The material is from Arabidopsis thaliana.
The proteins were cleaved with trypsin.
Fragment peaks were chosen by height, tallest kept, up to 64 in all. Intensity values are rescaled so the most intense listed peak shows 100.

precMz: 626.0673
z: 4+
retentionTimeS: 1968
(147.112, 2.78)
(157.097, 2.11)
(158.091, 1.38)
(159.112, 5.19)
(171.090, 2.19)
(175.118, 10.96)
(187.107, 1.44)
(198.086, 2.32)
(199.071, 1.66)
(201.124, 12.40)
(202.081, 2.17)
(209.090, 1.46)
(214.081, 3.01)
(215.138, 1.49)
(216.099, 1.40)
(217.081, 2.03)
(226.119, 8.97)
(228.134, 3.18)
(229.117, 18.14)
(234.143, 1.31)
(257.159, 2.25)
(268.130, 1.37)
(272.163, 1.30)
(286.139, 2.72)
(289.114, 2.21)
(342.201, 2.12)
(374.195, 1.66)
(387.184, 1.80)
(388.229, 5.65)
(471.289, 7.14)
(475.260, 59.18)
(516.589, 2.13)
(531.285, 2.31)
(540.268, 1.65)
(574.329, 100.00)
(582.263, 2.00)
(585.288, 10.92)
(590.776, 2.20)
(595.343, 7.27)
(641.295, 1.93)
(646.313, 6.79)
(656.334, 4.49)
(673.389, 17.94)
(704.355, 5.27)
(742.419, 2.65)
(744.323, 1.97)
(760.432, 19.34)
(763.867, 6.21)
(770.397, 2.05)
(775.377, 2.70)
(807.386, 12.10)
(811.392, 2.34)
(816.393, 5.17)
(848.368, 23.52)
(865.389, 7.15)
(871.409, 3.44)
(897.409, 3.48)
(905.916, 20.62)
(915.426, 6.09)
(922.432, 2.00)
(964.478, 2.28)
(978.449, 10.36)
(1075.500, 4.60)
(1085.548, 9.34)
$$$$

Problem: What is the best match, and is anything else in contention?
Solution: {"VEINKDKEEPQSESQSVVSNVR": 0.99}

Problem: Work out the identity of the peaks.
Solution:
158.091,y1-NH3
159.112,int(SV-CO)
175.118,y1
187.107,int(SV)
198.086,int(QS-H2O)
199.071,int(SE-H2O)
201.124,a2
202.081,int(SN)
216.099,int(QS)
217.081,int(SE)
226.119,int(PQ)
228.134,int(IN)
229.117,b2
257.159,y2-NH3
342.201,b3
387.184,int(KEE)
388.229,y3
475.260,y4
574.329,y5
673.389,y6
742.419,y7-H2O
760.432,y7
763.867,b13^2
807.386,b14^2
871.409,b15^2
905.916,b16-H2O^2
1085.548,b9
Apparently also in the isolation window: SSGGLSDDEINR (2+), giving b4 289.114, y4 531.285, y5 646.313, y7 848.368, y10 1075.500